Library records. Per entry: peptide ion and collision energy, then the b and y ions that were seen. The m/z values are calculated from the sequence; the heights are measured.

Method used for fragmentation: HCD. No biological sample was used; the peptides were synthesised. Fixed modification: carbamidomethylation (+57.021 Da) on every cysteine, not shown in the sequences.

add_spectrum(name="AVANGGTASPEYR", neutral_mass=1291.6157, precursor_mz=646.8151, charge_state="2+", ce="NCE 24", mass=np.array([171.113,175.119,242.150,338.182,356.193,413.214,467.225,470.236,526.244,561.762,564.278,571.283,611.297,642.321,651.310,722.347,729.353,823.394,880.416,937.437,955.448,1051.480,1122.517]), i=np.array([83,14,41,18,24,12,3,4,15,67,100,5,7,8,88,87,10,47,62,99,3,66,71]), ion=["b(2)","y(1)","b(3)","y(2)","b(4)","b(5)","y(3)","b(6)","y(10)^2","y(11)^2","y(4)","b(7)","y(12)^2","b(8)","y(5)","y(6)","b(9)","y(7)","y(8)","y(9)","b(11)","y(10)","y(11)"])

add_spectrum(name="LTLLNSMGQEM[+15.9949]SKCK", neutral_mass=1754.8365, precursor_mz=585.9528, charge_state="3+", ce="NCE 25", mass=np.array([147.113,215.139,307.143,328.223,441.307,492.218,522.270,555.350,557.738,601.254,658.276,669.306,714.818,771.360,798.348,805.373,821.883,983.428,1114.469,1201.501,1315.544]), i=np.array([5,28,3,7,2,5,2,1,6,16,63,2,59,100,2,1,38,5,1,1,1]), ion=["y(1)","b(2)","y(2)","b(3)","b(4)","y(8)^2","y(4)","b(5)","y(9)^2","y(10)^2","y(11)^2","y(5)","y(12)^2","y(13)^2","y(6)","b(14)^2","y(14)^2","y(8)","y(9)","y(10)","y(11)"])

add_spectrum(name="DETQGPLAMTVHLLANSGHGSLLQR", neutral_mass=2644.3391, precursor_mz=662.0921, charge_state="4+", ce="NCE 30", mass=np.array([175.119,245.077,346.124,405.733,477.759,531.205,568.316,570.299,611.997,616.378,626.841,635.676,673.399,683.383,705.721,724.728,751.913,801.097,801.447,851.971,867.480,917.491,953.010,954.512,1009.552,1058.078,1068.554,1086.589,1139.592,1252.676]), i=np.array([14,79,19,12,5,4,12,6,17,4,31,23,34,30,57,100,39,6,39,33,5,54,55,7,14,5,6,19,5,6]), ion=["y(1)","b(2)","b(3)","y(7)^2","y(9)^2","b(5)","y(16)^3","y(11)^2","y(17)^3","y(5)","y(12)^2","y(18)^3","y(6)","y(13)^2","y(20)^3","y(21)^3","y(14)^2","y(23)^3","y(15)^2","y(16)^2","y(8)","y(17)^2","y(18)^2","y(9)","y(19)^2","y(20)^2","y(10)","y(21)^2","y(11)","y(12)"])

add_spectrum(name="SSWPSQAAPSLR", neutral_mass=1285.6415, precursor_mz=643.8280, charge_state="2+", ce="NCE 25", mass=np.array([175.071,175.119,361.151,371.714,415.230,458.203,463.756,472.288,543.325,545.235,556.796,614.362,673.294,742.421,744.331,815.368,829.453,926.505,1112.585]), i=np.array([1,1,5,2,1,1,100,19,12,1,50,15,1,7,2,4,11,81,1]), ion=["b(2)","y(1)","b(3)","y(7)^2","y(8)^2","b(4)","y(9)^2","y(4)","y(5)","b(5)","y(10)^2","y(6)","b(6)","y(7)","b(7)","b(8)","y(8)","y(9)","y(10)"])

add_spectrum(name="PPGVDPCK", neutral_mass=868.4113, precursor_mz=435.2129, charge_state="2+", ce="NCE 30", mass=np.array([147.113,195.113,252.134,307.143,351.203,386.687,404.196,466.230,519.223,563.282,618.292,675.313,723.313,772.366]), i=np.array([8,3,1,13,4,67,100,72,6,1,3,22,5,55]), ion=["y(1)","b(2)","b(3)","y(2)","b(4)","y(7)^2","y(3)","b(5)","y(4)","b(6)","y(5)","y(6)","b(7)","y(7)"])

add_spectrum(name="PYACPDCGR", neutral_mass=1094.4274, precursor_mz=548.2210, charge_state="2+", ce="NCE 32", mass=np.array([175.119,261.123,332.160,392.171,492.191,604.251,764.281,835.319,998.382]), i=np.array([15,40,23,31,10,57,40,100,54]), ion=["y(1)","b(2)","b(3)","y(3)","b(4)","y(5)","y(6)","y(7)","y(8)"])

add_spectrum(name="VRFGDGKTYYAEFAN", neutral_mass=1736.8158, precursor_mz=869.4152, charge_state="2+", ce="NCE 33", mass=np.array([133.061,204.098,256.177,351.166,575.294,594.296,629.814,632.315,694.336,760.410,767.870,803.388,1024.521,1187.584,1258.621,1387.664]), i=np.array([58,37,17,15,100,20,28,26,51,32,25,25,25,41,41,55]), ion=["y(1)","y(2)","b(2)","y(3)","b(5)","b(10)^2","b(11)^2","b(6)","b(12)^2","b(7)","b(13)^2","b(14)^2","b(9)","b(10)","b(11)","b(12)"])

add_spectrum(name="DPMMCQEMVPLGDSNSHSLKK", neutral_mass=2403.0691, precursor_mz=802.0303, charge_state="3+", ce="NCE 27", mass=np.array([147.113,213.087,275.208,344.127,350.211,475.168,475.324,536.773,635.199,641.841,691.375,756.896,821.417,885.446,892.300,900.490,965.461,1023.340,1030.982,1072.538,1096.502,1122.409,1185.622,1282.675,1381.743,1512.784]), i=np.array([8,18,8,41,5,19,7,14,10,100,11,11,8,14,39,12,35,28,27,36,6,24,11,98,9,6]), ion=["y(1)","b(2)","y(2)","b(3)","y(6)^2","b(4)","y(4)","y(10)^2","b(5)","y(12)^2","y(13)^2","y(14)^2","y(15)^2","y(16)^2","b(7)","y(8)","y(17)^2","b(8)","y(18)^2","y(10)","y(19)^2","b(9)","y(11)","y(12)","y(13)","y(14)"])

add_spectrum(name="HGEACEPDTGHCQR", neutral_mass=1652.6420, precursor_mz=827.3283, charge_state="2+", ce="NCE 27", mass=np.array([175.119,195.088,324.130,395.167,555.198,684.241,730.288,758.336,758.799,896.320,970.416,1099.458,1259.489,1330.526,1459.569,1516.590]), i=np.array([14,43,45,33,25,83,19,89,100,62,87,16,32,26,21,28]), ion=["y(1)","b(2)","b(3)","b(4)","b(5)","b(6)","y(12)^2","y(6)","y(13)^2","b(8)","y(8)","y(9)","y(10)","y(11)","y(12)","y(13)"])